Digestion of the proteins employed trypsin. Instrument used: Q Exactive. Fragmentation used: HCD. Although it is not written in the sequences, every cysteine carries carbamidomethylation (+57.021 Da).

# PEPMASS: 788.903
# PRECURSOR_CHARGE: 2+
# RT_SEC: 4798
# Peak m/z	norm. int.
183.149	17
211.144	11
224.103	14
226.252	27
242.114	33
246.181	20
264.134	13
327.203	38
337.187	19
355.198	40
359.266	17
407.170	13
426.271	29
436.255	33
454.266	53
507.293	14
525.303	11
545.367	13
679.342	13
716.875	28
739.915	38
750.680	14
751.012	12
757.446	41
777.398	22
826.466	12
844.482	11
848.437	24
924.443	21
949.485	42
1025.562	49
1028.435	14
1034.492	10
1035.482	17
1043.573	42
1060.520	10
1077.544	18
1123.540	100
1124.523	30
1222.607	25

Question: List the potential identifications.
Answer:
#1 SGPLVAQS[Phospho]PDSVIVK: 99%

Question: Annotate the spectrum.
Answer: 183.149 [internal PL-CO]; 211.144 [internal PL]; 224.103 [b3-H2O]; 242.114 [b3]; 246.181 [y2]; 327.203 [a4]; 337.187 [b4-H2O]; 355.198 [b4]; 359.266 [y3]; 426.271 [a5]; 436.255 [b5-H2O]; 454.266 [b5]; 507.293 [b6-H2O]; 525.303 [b6]; 545.367 [y5]; 716.875 [y13²⁺]; 739.915 [precursor-H3PO4²⁺]; 757.446 [y7]; 826.466 [y8-H3PO4]; 924.443 [y8]; 1025.562 [y10-H3PO4]; 1034.492 [y9-H2O]; 1035.482 [y9-NH3]; 1123.540 [y10]; 1222.607 [y11]

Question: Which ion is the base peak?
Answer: The annotation at m/z 1123.540 is y10, which stands for the last 10 residues (AQSPDSVIVK), charge 1+.

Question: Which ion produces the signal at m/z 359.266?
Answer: The peak at m/z 359.266 comes from y3, that is, the last 3 residues (IVK), charge 1+.

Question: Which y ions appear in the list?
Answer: y2, y3, y5, y7, y8, y10, y11 and y13.